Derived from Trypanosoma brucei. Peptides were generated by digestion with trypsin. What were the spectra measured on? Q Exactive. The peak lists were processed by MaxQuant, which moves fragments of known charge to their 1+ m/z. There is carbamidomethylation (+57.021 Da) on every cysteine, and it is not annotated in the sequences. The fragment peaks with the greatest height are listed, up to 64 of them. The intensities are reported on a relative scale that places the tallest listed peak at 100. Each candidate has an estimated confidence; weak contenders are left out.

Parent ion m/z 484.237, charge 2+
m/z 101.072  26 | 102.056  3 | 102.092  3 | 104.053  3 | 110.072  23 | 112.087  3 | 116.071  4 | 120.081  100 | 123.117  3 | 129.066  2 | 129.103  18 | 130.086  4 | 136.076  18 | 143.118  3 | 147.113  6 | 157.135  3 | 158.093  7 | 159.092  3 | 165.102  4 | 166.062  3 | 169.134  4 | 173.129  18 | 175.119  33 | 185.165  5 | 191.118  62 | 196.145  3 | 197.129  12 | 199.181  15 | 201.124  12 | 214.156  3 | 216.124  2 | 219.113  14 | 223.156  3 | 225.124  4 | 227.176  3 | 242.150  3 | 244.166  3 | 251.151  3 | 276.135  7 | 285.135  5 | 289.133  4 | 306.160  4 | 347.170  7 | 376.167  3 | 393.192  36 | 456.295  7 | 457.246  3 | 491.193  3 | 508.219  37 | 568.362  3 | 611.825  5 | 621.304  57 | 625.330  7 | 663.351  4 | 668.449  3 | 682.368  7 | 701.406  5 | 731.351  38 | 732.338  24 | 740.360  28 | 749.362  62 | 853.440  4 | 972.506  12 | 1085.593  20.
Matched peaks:
immonium Q: 101.072
immonium M: 104.053
immonium R-17: 112.087
immonium F: 120.081
y1-17: 158.093
y1: 175.119
a2: 191.118
internal QL-28: 214.156
b2: 219.113
internal QL: 242.150
internal FQ: 276.135
y2-17: 289.133
y2: 306.160
b3: 347.170
y3-17: 376.167
y3: 393.192
y4-17: 491.193
y4: 508.219
y5: 621.304
y6-18: 731.351
y6-17: 732.338
y6: 749.362
Best match: AFQLDSMR
Probability: 0.99
Monoisotopic mass: 966.4593 Da; Intensity explained: 64%; Taxon: Trypanosoma brucei; Precursor neutral mass: 966.459 Da; Stretches of unproven order: A1-F2